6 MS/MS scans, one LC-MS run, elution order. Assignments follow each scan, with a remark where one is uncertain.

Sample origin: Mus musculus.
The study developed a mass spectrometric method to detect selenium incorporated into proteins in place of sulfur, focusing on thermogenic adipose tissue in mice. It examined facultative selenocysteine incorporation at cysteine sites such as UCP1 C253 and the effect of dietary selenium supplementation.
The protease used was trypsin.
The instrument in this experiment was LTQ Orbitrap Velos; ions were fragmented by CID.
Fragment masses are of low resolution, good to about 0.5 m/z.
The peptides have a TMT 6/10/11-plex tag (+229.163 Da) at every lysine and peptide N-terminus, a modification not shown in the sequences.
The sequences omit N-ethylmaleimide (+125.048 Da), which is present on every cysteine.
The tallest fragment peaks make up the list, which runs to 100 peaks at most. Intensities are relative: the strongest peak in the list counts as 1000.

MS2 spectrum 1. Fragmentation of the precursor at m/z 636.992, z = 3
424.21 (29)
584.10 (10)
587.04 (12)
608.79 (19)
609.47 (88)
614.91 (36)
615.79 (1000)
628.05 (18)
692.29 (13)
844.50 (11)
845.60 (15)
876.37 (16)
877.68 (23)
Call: AEM(ox)DAAVESCKR
Certainty: uncertain
Next best: none found
Neutral mass: 1907.954 Da
Peak identities: 424.21 [y4++], 609.47 [y8++]

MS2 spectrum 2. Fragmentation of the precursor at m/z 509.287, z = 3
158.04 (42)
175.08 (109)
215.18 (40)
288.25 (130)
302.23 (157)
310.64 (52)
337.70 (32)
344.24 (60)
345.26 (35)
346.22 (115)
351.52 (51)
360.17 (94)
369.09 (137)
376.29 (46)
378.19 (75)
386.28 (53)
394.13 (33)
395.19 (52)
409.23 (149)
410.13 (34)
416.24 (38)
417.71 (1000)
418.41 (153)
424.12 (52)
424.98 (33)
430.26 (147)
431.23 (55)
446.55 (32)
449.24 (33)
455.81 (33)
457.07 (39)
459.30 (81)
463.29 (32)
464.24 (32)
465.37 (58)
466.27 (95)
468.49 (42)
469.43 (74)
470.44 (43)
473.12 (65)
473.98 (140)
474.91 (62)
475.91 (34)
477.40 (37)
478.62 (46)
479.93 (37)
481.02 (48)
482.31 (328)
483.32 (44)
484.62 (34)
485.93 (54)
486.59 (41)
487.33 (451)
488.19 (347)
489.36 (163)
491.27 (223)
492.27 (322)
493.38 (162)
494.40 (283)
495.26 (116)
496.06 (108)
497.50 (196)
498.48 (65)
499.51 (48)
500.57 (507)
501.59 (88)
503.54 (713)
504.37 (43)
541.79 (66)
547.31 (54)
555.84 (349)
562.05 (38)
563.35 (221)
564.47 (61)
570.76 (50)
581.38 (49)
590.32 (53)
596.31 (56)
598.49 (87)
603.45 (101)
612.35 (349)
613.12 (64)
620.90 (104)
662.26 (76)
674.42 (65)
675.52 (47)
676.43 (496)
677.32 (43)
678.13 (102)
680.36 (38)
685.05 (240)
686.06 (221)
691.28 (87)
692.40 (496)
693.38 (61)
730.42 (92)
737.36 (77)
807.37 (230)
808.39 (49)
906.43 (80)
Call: RPHVDEFLQR
Certainty: secure
Next best: none found
Neutral mass: 1524.839 Da
Peak identities: 175.08 [y1], 360.17 [b4++], 386.28 [b1], 416.24 [y3], 417.71 [b5++], 466.27 [b2-NH3], 482.31 [b6++], 503.54 [parent-H2O+++], 555.84 [b7++], 563.35 [y4], 564.47 [y4 iso1], 603.45 [b8-H2O++ or b3-NH3], 612.35 [b8++], 676.43 [b9++], 692.40 [y5], 693.38 [y5 iso1], 807.37 [y6], 808.39 [y6 iso1], 906.43 [y7]

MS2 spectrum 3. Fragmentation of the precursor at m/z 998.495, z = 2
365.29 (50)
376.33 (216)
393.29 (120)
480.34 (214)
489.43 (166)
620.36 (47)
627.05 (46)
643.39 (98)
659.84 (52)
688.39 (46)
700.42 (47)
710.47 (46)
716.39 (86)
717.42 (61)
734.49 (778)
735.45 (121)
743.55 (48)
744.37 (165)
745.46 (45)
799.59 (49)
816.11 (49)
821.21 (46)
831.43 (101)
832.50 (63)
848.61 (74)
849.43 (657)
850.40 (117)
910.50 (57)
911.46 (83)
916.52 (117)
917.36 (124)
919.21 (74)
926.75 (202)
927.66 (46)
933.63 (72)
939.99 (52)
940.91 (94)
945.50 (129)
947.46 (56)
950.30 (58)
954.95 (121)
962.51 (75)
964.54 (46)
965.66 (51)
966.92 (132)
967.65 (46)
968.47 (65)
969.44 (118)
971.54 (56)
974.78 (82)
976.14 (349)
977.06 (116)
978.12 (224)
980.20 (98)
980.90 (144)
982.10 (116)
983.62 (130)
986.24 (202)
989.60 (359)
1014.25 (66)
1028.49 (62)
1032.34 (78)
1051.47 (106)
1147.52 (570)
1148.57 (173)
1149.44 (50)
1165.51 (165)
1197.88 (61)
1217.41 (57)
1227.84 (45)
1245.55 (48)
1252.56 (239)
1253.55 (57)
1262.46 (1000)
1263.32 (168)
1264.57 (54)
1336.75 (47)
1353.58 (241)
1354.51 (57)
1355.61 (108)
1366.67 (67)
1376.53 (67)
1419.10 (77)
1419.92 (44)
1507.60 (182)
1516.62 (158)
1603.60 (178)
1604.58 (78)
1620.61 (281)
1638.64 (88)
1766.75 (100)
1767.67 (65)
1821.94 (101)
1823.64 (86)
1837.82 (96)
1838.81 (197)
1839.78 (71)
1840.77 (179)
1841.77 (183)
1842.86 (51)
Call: YSYTSNSDDNMLK
Certainty: secure
Next best: none found
From protein: BTB/POZ domain-containing adapter for CUL3-mediated RhoA degradation protein 3 (Kctd10, Q922M3)
Taxon: Mus musculus
Neutral mass: 1994.975 Da
Peak identities: 365.29 [a1], 376.33 [y1], 393.29 [b1], 480.34 [b2], 489.43 [y2], 620.36 [y3], 627.05 [y9++], 643.39 [b3], 716.39 [y4-H2O or a4], 734.49 [y4], 735.45 [y4 iso1], 744.37 [b4], 745.46 [b4 iso1], 831.43 [b5], 849.43 [y5], 850.40 [y5 iso1], 945.50 [b6], 947.46 [y6-NH3], 964.54 [y6], 989.60 [parent-H2O++], 1032.34 [b7], 1051.47 [y7], 1147.52 [b8], 1148.57 [b8 iso1], 1165.51 [y8], 1245.55 [b9-NH3], 1252.56 [y9], 1253.55 [y9 iso1], 1262.46 [b9], 1263.32 [b9 iso1], 1353.58 [y10], 1354.51 [y10 iso1], 1376.53 [b10], 1507.60 [b11], 1516.62 [y11], 1603.60 [y12 or b12-NH3], 1620.61 [b12]

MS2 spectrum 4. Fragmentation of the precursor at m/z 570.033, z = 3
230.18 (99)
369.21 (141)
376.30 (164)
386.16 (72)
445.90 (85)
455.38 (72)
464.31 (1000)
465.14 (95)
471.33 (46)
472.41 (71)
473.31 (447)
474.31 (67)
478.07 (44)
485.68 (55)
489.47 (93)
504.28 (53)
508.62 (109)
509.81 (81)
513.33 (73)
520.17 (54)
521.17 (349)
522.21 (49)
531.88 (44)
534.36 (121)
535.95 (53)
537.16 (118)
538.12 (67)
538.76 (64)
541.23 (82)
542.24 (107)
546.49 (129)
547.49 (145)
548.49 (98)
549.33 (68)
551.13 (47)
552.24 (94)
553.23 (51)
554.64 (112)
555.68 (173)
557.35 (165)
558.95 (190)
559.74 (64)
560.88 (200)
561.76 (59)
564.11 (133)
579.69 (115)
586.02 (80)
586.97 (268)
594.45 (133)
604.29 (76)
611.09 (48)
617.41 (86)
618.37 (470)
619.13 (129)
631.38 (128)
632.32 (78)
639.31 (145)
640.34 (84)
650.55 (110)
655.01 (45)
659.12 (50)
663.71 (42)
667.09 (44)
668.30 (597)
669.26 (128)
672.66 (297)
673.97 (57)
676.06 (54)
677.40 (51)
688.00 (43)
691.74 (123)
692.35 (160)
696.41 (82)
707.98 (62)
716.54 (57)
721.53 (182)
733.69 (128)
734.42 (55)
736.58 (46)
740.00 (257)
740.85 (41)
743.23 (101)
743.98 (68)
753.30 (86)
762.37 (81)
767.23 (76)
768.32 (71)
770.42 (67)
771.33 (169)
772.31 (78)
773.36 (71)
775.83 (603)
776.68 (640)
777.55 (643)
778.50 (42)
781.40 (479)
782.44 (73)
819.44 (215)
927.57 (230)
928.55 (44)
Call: SGFFIPKPK
Certainty: secure
Next best: none found
From protein: Nuclear antigen Sp100 (Sp100, Q8C405)
Taxon: Mus musculus
Neutral mass: 1707.077 Da
Peak identities: 376.30 [y1], 464.31 [y4++], 473.31 [y2], 474.31 [y2 iso1], 521.17 [b3 or y5++], 564.11 [parent-H2O+++], 594.45 [y6++], 618.37 [b7++], 668.30 [b4], 669.26 [b4 iso1], 696.41 [y8++], 781.40 [b5], 782.44 [b5 iso1], 927.57 [y4], 928.55 [y4 iso1]

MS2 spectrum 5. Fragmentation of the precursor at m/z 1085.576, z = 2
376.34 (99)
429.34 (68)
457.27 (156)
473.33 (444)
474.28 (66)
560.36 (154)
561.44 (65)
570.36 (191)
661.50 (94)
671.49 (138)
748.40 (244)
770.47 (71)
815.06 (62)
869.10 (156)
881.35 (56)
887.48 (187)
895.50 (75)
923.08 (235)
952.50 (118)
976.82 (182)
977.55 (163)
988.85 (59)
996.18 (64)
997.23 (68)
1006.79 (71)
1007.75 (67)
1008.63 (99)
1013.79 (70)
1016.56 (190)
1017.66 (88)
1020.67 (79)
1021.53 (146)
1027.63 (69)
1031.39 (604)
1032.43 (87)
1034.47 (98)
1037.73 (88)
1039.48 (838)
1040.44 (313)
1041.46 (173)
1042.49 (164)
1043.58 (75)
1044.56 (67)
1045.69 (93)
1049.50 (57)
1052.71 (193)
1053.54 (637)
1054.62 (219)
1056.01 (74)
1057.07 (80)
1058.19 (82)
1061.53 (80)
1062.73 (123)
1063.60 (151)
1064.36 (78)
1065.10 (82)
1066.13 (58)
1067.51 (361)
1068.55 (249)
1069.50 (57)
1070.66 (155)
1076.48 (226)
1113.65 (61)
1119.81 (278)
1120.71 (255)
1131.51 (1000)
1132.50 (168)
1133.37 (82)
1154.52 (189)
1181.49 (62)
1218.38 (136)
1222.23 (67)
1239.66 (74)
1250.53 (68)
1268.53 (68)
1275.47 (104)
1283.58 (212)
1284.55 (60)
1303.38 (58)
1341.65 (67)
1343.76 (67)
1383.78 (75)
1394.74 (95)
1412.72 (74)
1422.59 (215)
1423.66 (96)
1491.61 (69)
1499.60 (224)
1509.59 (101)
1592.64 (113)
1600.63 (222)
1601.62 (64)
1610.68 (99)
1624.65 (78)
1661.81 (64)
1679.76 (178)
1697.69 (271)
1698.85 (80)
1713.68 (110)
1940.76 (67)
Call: GGLLTSEEDSGFSTSPK
Certainty: secure
Next best: none found
Neutral mass: 2169.137 Da
Peak identities: 376.34 [y1], 429.34 [a3], 457.27 [b3], 473.33 [y2], 474.28 [y2 iso1], 560.36 [y3], 561.44 [y3 iso1], 570.36 [b4], 671.49 [b5], 748.40 [y5], 887.48 [b7], 895.50 [y6], 952.50 [y7], 1016.56 [b8], 1017.66 [b8 iso1], 1021.53 [y8-H2O], 1039.48 [y8], 1040.44 [y8 iso1], 1076.48 [parent-H2O++], 1113.65 [b9-H2O], 1131.51 [b9], 1132.50 [b9 iso1], 1154.52 [y9], 1275.47 [b11], 1283.58 [y10], 1284.55 [y10 iso1], 1412.72 [y11], 1422.59 [b12], 1423.66 [b12 iso1], 1491.61 [b13-H2O], 1499.60 [y12], 1509.59 [b13], 1592.64 [b14-H2O], 1600.63 [y13], 1601.62 [y13 iso1], 1610.68 [b14], 1679.76 [b15-H2O], 1697.69 [b15], 1698.85 [b15 iso1], 1713.68 [y14]

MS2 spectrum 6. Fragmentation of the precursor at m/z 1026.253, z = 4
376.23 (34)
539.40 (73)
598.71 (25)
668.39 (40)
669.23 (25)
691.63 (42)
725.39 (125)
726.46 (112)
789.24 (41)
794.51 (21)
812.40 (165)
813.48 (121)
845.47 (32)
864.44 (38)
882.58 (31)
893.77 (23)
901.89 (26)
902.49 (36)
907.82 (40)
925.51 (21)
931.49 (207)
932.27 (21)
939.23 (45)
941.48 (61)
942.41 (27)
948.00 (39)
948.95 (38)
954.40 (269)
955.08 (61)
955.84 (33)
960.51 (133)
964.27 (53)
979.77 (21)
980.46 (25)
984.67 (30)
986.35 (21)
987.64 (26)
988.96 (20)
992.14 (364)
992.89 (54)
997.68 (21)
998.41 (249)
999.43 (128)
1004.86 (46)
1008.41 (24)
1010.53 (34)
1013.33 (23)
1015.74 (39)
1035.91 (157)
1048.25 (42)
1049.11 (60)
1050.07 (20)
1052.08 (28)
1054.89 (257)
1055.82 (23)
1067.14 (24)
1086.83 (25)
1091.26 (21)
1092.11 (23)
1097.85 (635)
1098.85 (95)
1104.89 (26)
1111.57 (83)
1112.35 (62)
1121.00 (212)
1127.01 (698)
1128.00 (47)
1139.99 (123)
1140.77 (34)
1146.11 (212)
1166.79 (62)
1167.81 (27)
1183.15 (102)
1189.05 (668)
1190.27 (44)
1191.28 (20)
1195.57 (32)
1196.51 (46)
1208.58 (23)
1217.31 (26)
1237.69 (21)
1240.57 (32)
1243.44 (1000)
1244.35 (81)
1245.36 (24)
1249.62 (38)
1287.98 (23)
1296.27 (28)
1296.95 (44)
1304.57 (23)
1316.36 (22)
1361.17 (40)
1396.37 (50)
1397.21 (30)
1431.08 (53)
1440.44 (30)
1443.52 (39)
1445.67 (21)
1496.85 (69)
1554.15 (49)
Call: SHLGMFPQNSTSEANRDTETGTEASILGESGEYK
Certainty: secure
Next best: none found
From protein: Peptidyl-tRNA hydrolase 2, mitochondrial (Ptrh2, Q8R2Y8)
Taxon: Mus musculus
Neutral mass: 4100.983 Da
Peak identities: 376.23 [y1], 668.39 [y3], 725.39 [y4], 812.40 [y5], 902.49 [b6], 931.49 [b24+++], 941.48 [y6], 942.41 [y6 iso1], 960.51 [b25+++], 980.46 [y7-H2O], 998.41 [y7], 1054.89 [b28+++], 1097.85 [b29+++], 1111.57 [y8], 1127.01 [b30+++], 1189.05 [b32+++]